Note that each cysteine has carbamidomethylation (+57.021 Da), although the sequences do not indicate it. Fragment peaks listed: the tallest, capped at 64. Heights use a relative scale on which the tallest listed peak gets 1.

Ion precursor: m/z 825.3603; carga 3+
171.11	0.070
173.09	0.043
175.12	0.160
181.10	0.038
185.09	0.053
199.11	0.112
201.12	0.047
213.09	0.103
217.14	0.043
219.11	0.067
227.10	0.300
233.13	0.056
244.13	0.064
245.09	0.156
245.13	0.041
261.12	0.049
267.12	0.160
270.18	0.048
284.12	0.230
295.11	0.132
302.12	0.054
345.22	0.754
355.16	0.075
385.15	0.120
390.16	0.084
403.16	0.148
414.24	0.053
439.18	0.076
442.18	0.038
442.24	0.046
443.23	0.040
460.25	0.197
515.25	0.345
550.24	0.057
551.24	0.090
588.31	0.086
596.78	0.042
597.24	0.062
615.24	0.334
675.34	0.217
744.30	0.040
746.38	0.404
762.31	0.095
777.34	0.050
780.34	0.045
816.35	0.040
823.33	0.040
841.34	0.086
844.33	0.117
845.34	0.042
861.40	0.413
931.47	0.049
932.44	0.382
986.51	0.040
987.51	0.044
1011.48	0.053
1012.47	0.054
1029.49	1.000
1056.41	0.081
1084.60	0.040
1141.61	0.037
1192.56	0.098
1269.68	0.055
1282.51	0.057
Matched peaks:
- 175.12: y_1
- 345.22: y_3
- 460.25: y_4
- 588.31: y_5
- 675.34: y_6
- 746.38: y_7
- 861.40: y_8
- 932.44: y_9
- 1029.49: y_10
- 515.25: y_10^2
- 1192.56: y_11
- 596.78: y_11^2
- 295.11: b_2
- 844.33: b_7
- 1056.41: b_9
- 1282.51: b_11
- 442.24: y_4-18
- 443.23: y_4-17
- 1011.48: y_10-18
- 1012.47: y_10-17
- 780.34: b_7-64
- 267.12: a_2
- 171.11: int GI
- 181.10: int TP-18
- 185.09: int PD-28
- 199.11: int TP
- 213.09: int PD
- 227.10: int PE
- 233.13: int YP-28
- 245.09: int PM[Oxidation]
- 245.13: int FP
- 261.12: int YP
- 284.12: int PAD
- 302.12: int PM[Oxidation]G
- 355.16: int PADA
- 390.16: int PEY
- 403.16: int PM[Oxidation]GT
- 439.18: int PDPE
- 615.24: int PM[Oxidation]GTPD
Plausible peptides:
1. YMFPM[Oxidation]GTPDPEYPADASQN[Deamidated]GIR | 85%
2. YMFP[Oxidation]MGTPDPEYPADASQN[Deamidated]GIR | 10%
Mods: oxidation on M5 and deamidation on N19 | Elemental formula: C108H156N26O37S2 | Theoretical neutral mass: 2473.0566 Da | Error: +1.0 ppm | Precursor neutral mass: 2473.059 Da

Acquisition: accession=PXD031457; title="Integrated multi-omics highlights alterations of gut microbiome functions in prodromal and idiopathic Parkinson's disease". Enzymatic digestion was performed using trypsin. Mass spectrometer used: Q Exactive HF.